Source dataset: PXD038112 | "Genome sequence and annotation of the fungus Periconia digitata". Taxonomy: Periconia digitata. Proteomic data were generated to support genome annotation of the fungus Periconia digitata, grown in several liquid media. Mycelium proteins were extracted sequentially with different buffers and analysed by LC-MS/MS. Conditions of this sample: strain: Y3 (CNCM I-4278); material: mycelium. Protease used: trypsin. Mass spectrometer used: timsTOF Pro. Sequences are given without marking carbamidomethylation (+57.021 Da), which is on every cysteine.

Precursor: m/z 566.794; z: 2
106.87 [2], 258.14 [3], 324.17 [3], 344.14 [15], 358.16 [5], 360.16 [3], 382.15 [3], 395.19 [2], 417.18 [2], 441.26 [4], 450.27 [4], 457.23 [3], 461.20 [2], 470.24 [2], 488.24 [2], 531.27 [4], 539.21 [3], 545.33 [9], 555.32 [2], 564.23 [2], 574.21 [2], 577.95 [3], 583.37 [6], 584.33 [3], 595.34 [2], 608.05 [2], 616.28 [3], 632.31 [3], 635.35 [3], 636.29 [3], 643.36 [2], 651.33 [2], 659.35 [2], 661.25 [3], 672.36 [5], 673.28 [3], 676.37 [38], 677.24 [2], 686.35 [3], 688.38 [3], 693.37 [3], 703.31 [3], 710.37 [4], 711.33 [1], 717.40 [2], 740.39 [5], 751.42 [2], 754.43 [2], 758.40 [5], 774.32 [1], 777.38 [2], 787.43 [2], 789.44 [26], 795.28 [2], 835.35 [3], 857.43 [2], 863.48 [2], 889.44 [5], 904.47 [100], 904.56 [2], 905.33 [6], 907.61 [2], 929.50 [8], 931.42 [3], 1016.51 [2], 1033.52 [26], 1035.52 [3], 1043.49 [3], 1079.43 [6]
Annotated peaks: y5 = 545.33 | y6 = 676.37 | y7 = 789.44 | y8 = 904.47 | y9 = 1033.52 | b3 = 344.14 | b4 = 457.23 | y6-NH3 = 659.35 | y9-NH3 = 1016.51 | internal EDL = 358.16 | internal DLMG = 417.18
Best candidate: VEDLMGDILK
Confidence: 0.98
PTMs: none
Share of listed intensity explained: 57%
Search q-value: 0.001
Source protein: Mitochondrial division protein 1 (PDIGIT_LOCUS10, A0A9W4U259)
Observed mass: 1131.573 Da
Residues whose order the peaks leave open: G6-K10